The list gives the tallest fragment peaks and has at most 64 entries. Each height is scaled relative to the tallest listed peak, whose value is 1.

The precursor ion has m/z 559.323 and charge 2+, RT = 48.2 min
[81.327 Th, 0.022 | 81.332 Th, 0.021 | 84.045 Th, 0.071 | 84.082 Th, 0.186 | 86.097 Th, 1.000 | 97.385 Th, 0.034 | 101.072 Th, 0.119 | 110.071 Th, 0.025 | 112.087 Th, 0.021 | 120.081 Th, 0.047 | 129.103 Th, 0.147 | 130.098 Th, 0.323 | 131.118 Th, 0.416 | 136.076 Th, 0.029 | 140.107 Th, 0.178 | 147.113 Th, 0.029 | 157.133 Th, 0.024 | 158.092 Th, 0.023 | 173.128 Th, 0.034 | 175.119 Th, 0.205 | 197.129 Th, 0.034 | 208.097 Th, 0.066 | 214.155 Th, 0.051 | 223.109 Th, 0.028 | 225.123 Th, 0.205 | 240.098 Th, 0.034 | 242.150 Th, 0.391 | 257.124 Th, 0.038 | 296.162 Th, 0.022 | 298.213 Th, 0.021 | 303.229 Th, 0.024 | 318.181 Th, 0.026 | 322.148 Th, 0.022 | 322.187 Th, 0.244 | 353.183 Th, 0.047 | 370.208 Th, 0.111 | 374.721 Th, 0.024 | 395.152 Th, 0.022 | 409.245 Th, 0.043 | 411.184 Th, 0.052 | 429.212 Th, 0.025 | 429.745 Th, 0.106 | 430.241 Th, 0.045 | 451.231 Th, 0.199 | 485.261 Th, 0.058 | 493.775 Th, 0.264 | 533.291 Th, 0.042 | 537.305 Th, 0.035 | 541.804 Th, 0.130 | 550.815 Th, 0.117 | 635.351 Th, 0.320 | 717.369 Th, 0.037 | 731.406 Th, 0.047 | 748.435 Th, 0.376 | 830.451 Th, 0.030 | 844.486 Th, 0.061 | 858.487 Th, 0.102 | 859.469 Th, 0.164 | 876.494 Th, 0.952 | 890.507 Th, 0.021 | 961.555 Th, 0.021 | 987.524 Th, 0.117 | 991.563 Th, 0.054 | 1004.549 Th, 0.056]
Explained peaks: 84.05 E-H2O immonium; 86.10 L/I immonium; 101.07 Q immonium; 112.09 R-NH3 immonium; 120.08 F immonium; 158.09 y1-NH3; 175.12 y1; 214.16 a2; 225.12 b2-NH3; 242.15 b2; 257.12 internal QQ; 298.21 internal LK[+56.0262]; 318.18 y4++; 322.19 y2; 353.18 b3-NH3; 370.21 b3; 374.72 y5++; 429.75 y6-H2O++; 430.24 y6-NH3++; 451.23 y3; 493.78 y7-H2O++; 635.35 y4; 731.41 y5-NH3; 748.44 y5; 858.49 y6-H2O; 859.47 y6-NH3; 876.49 y6; 987.52 y7-NH3; 1004.55 y7
Candidates, best first:
1) LQQLK[+56.0262]EFR	0.90
Modified residues: propionylation on K5 | Molecular formula: C51H84N14O14 | Share of listed intensity explained: 69% | Taxon: Homo sapiens | Measured neutral mass: 1116.631 Da

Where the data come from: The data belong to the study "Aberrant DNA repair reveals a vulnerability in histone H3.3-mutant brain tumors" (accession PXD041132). The specimen is from Homo sapiens. The digest was prepared with trypsin. Spectra were acquired by HCD fragmentation; the instrument was Q Exactive HF.